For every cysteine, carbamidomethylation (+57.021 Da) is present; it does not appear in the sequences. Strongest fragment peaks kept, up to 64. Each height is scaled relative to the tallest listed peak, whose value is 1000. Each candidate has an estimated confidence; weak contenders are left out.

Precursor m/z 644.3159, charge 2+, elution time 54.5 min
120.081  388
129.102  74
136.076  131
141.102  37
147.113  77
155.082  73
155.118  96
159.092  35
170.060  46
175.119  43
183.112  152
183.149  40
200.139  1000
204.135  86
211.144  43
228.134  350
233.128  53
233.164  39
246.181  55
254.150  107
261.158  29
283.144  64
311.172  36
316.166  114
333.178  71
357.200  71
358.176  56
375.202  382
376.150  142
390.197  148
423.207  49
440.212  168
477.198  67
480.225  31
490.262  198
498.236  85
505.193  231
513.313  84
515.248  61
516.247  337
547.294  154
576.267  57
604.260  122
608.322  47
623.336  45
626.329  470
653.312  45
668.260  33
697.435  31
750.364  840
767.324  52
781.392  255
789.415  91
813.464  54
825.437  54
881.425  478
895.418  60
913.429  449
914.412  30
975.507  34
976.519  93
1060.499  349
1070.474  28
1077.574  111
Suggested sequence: NLFYPYDEVK [0.99]
Formula: C62H86N12O18
Explained intensity: 52%
Bonds covered: 6 of 9
Protein's organism: Sordaria macrospora
Identified fragments:
m/z 120.081: imm. F
m/z 129.102: y1-H2O
m/z 136.076: imm. Y
m/z 147.113: y1
m/z 200.139: a2
m/z 228.134: b2
m/z 233.164: int LF-CO
m/z 246.181: y2
m/z 261.158: int LF
m/z 358.176: b3-NH3
m/z 375.202: b3
m/z 376.150: int PYD
m/z 505.193: int PYDE
m/z 604.260: int PYDEV
m/z 653.312: y5
m/z 750.364: y6
m/z 895.418: y7-H2O
m/z 913.429: y7
m/z 1060.499: y8

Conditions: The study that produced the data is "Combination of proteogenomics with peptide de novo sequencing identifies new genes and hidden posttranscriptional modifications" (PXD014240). Taxon: Sordaria macrospora. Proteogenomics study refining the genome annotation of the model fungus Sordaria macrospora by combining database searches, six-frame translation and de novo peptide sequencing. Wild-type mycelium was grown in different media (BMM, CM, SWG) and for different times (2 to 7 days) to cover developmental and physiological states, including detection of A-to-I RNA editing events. Conditions of this sample: strain: R19027 (wild type); genotype: wild type; genome: PRJNA391581; material: mycelium; time: 7 days; medium: BMM liquid medium; method: trypsin digestion, pH 8. Proteins were proteolysed with trypsin.